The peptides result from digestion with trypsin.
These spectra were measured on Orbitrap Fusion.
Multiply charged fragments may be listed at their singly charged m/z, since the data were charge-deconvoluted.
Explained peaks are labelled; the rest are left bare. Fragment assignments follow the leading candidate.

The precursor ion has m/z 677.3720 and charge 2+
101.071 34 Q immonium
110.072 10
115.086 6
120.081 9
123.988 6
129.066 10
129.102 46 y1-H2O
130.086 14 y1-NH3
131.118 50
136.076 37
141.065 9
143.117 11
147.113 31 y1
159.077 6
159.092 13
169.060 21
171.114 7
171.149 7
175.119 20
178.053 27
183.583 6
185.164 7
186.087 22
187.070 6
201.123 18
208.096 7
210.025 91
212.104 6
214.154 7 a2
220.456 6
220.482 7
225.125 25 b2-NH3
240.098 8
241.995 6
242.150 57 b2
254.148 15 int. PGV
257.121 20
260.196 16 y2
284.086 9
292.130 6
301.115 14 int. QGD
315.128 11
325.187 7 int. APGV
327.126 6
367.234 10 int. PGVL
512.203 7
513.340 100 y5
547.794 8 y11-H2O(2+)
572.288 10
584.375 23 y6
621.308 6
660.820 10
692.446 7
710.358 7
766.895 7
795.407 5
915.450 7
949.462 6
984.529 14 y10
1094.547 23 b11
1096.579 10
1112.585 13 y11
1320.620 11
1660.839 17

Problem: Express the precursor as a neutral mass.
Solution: The neutral mass is 1352.729 Da, from (m/z − 1.00728) × 2.

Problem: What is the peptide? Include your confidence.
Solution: LQQGDDLAPGVLK 99%

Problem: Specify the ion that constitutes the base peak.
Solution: The annotation at m/z 513.340 is y5, which stands for the last 5 residues (PGVLK), charge 1+.

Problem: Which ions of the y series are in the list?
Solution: y1, y2, y5, y6, y10 and y11.

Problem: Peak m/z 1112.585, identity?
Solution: At m/z 1112.585: y11, corresponding to the last 11 residues (QGDDLAPGVLK), charge 1+.

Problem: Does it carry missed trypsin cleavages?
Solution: No missed cleavages.